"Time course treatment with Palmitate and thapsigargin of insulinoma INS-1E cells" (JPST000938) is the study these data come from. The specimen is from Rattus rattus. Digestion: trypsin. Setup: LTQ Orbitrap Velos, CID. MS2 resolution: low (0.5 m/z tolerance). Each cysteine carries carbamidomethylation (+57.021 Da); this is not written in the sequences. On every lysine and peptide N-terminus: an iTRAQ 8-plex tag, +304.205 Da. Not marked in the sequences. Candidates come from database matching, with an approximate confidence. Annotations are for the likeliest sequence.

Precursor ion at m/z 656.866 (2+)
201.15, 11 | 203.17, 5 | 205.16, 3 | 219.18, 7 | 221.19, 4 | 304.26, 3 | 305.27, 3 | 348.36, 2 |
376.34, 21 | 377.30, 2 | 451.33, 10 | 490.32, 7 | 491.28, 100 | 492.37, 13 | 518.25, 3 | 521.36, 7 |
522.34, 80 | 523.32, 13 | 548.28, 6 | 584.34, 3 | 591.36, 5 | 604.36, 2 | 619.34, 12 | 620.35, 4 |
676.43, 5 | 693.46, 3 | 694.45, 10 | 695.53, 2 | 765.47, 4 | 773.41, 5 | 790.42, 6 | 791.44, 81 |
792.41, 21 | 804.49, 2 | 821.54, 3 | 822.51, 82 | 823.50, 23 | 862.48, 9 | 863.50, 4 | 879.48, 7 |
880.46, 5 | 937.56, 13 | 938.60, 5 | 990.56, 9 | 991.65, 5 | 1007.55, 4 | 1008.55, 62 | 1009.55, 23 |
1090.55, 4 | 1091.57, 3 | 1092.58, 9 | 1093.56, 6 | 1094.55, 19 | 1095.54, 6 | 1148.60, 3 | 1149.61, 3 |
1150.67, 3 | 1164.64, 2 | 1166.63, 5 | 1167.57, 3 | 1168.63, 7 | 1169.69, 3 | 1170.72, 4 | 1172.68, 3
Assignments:
  451.33 y1
  522.34 y2
  694.45 y4
  765.47 y5
  822.51 y6
  937.56 y7
  376.34 b1
  491.28 b2
  548.28 b3
  619.34 b4
  791.44 b6
  862.48 b7
  804.49 y6-H2O
  773.41 b6-H2O
  348.36 a1
  591.36 a4
  377.30 b1+i
  492.37 b2+i
  523.32 y2+i
  695.53 y4+i
  792.41 b6+i
  823.50 y6+i
  863.50 b7+i
  938.60 y7+i
Sequences that fit:
  ADGAGDAK | confident
PTMs: only the fixed ones | Precursor neutral mass: 1311.717 Da | Residues whose order the peaks leave open: G5-D6